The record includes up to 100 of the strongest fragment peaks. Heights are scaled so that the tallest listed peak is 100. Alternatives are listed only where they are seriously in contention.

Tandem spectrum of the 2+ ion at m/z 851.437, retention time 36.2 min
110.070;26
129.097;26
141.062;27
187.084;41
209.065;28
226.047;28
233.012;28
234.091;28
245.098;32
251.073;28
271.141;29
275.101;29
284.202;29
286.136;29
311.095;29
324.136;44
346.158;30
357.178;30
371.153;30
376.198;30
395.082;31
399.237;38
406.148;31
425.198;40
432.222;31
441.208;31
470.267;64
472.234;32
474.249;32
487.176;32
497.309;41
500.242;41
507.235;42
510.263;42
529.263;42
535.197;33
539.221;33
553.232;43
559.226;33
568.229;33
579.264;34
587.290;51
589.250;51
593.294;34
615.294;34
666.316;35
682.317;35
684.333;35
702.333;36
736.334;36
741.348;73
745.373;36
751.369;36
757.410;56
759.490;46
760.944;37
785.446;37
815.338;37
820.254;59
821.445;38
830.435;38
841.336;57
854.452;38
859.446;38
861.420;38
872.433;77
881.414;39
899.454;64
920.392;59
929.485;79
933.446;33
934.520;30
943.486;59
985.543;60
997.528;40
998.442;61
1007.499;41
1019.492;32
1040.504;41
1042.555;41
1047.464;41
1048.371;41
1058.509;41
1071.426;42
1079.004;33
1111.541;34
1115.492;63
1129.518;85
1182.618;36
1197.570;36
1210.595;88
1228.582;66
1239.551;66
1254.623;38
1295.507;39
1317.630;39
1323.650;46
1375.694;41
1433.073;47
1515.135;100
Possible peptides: {"DKDTELGIADAVIAVDG": "90%"}
Modifications: none
Molecular formula: C72H120N18O29
Intensity explained: 23%
Bonds covered: 7 of 16
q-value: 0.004
Protein match: Probable carboxypeptidase X1 (CPXM1, Q96SM3)
Organism: Homo sapiens
Order not shown by the fragments: D1-E5, G7-I8, I13-G17
Peak identities: 284.202 is internal LGI; 286.136 is internal DAV; 357.178 is internal GIAD; 472.234 is b9++; 474.249 is y5; 589.250 is b5; 684.333 is b6-H2O; 702.333 is b6; 741.348 is b7-H2O; 830.435 is y9; 854.452 is b8-H2O; 872.433 is b8; 943.486 is b9; 1040.504 is b10-H2O; 1058.509 is b10; 1111.541 is b11-H2O; 1129.518 is b11; 1210.595 is b12-H2O; 1228.582 is b12; 1323.650 is b13-H2O

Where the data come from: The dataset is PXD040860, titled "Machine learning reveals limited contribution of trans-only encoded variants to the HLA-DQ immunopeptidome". In terms of species, the sample is from Homo sapiens. Sample details: run type: fraction series; strain: IHW09063; material: HLA-homozygous B lymphoblastoid cells; medium: RPMI with 15% fetal bovine serum and sodium pyruvate; extract: HLA-DQ-bound peptides (SPVL3 antibody affinity eluate); fraction: RP-HPLC fraction 24. The samples were not digested with a protease. Instrument: TripleTOF 5600.